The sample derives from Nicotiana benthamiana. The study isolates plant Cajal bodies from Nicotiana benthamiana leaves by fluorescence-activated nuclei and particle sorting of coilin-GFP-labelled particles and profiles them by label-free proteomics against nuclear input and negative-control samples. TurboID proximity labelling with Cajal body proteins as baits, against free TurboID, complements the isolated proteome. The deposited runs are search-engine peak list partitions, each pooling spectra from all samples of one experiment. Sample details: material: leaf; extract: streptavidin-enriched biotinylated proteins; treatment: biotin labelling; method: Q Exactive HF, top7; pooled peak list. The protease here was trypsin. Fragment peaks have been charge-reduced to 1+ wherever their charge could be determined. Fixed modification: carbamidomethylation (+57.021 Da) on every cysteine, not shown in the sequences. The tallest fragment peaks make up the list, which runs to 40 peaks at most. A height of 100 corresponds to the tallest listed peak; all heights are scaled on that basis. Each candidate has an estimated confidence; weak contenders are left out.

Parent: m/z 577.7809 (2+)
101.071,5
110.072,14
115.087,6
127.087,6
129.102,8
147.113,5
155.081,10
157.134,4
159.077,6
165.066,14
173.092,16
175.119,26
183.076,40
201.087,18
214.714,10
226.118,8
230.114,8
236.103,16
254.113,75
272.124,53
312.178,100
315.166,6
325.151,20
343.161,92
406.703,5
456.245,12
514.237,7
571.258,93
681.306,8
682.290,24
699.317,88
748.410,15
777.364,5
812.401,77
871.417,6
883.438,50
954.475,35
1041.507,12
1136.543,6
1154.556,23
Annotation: 175.119: y1+ +R; 312.178: y2+ +H; 514.237: y4+ +SD; 571.258: y5+ +G; 699.317: y6+ +Q; 812.401: y7+ +L; 406.703: y7++; 883.438: y8+ +A; 954.475: y9+ +A; 1041.507: y10+ +S; 201.087: b2+ +(ac)-AS; 272.124: b3+ +A; 343.161: b4+ +A; 456.245: b5+ +L; 681.306: y6-H2O+; 682.290: y6-NH3+; 183.076: b2-H2O+; 254.113: b3-H2O+; 325.151: b4-H2O+; 173.092: a2+; 315.166: a4+; 1154.556: prec+; 159.077: int SA; 230.114: int SAA; 101.071: immonium Q; 110.072: immonium H
Candidate sequences:
1) (ac)-ASAALQGSDHR: 90%
PTMs: acetylation on the N-terminus | Formula: C46H75N17O18 | Calculated mass: 1153.5476 Da | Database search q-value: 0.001 | Measured neutral mass: 1153.547 Da